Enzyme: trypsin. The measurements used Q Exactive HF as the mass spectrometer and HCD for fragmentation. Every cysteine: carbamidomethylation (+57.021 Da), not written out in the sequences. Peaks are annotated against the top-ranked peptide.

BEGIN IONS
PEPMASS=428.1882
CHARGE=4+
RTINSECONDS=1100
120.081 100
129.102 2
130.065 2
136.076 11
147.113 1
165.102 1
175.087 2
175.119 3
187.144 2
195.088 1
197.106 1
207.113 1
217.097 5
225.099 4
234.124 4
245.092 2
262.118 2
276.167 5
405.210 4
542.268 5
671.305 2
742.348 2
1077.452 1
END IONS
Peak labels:
120.081	F immonium
136.076	Y immonium
175.119	y1
195.088	int(HG)
225.099	int(SH)
234.124	a2
245.092	b2-NH3
262.118	b2
276.167	y2
405.210	y3
542.268	y4
671.305	y5
742.348	y6
1077.452	y9
Matches:
1. FNFSHGDYAEHETR 99%
Mods: none; Molecular formula: C75H100N22O25; Error: +0.4 ppm; Bonds covered: 8 of 13; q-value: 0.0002; Precursor neutral mass: 1708.724 Da; Residues the ladder does not order: F1-N2, F3-H5, G6-Y8